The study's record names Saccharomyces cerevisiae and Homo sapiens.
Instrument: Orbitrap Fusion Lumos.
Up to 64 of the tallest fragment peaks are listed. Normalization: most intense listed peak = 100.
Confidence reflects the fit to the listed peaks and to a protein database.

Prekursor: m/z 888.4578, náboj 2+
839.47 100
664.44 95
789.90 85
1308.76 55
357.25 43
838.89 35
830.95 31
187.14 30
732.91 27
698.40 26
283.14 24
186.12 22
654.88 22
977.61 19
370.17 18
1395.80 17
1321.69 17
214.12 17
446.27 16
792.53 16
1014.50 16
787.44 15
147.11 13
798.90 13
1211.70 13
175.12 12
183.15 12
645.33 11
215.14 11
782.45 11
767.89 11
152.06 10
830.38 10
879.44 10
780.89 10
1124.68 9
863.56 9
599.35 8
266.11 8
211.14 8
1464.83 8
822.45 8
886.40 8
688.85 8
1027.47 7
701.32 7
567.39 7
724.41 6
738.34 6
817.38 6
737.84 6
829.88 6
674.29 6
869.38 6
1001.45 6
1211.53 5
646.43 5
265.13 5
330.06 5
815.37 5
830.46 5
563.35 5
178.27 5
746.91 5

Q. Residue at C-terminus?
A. K, lysine.

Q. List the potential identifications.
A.
  NVS(ph)SPSFNAKPPLPIK	high, 95%

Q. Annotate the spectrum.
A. y1 at 147.11, internal-PL-28 at 183.15, a2 at 186.12, internal-PL at 211.14, b2 at 214.12, b3-98 at 283.14, y3 at 357.25, b4-98 at 370.17, y5 at 567.39, internal-PSFNAK at 645.33, y12^2 at 654.88, y6 at 664.44, y13^2 at 698.40, b7-98 at 701.32, y14-98^2 at 732.91, y15-98^2 at 782.45, y7 at 792.53, b8-98 at 815.37, precursor-98^2 at 839.47, y8 at 863.56, b9-98 at 886.40, y9 at 977.61, b10-98 at 1014.50, y10 at 1124.68, y11 at 1211.70, y12 at 1308.76, b13-98 at 1321.69, y13 at 1395.80, y14-98 at 1464.83

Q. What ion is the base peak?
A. m/z: 839.47 | Ion: precursor-98^2 | Description: the whole peptide after loss of phosphoric acid

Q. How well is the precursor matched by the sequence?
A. -0.5 ppm, based on a calculated m/z of 888.4582.